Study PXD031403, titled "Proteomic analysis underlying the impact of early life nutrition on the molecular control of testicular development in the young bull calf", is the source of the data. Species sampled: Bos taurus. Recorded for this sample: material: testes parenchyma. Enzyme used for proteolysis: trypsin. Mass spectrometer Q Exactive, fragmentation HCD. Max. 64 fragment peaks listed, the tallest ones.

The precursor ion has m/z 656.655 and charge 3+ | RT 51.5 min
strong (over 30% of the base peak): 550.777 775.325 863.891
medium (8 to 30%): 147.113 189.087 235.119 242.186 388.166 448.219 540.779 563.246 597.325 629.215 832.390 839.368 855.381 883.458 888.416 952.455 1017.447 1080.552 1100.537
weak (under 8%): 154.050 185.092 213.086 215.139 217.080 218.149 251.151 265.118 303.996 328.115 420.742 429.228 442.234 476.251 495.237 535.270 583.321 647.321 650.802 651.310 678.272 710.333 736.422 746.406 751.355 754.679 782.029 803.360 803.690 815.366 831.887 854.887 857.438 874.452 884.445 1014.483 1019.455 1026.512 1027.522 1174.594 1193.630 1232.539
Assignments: y1 = 147.113; y3 = 448.219; y4 = 563.246; y5 = 678.272; y6 = 775.325; y6²⁺ = 388.166; y7 = 888.416; y8 = 1017.447; y10 = 1232.539; y13²⁺ = 815.366; y14²⁺ = 863.891; b2 = 242.186; b6 = 736.422; b9 = 1080.552; b9²⁺ = 540.779; b10 = 1193.630; b10²⁺ = 597.325; y14-CH4SO²⁺ = 831.887; y14-H2O²⁺ = 854.887; y14-NH3²⁺ = 855.381; int. PD-CO = 185.092; int. PD = 213.086; int. PH = 235.119; int. HL = 251.151; int. PDD = 328.115; int. PHLM[Oxidation] = 495.237; int. PHLM[Oxidation]SQ = 710.333; y14-CH4SO²⁺ isotope = 832.390
Candidate sequences:
1) IKPHLM[Oxidation]SQELPDDWDK	99%
Mods: oxidation on M6 | Elemental formula: C87H134N22O28S | Cleavages seen: 10 of 15 | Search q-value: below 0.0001 | Protein: Protein disulfide-isomerase (P4HB, P05307) | Location: 353-368 | Protein's organism: Bos taurus | Measured neutral mass: 1966.943 Da | Order not shown by the fragments: I1-K2, H4-M6, S7-Q8, W14-D15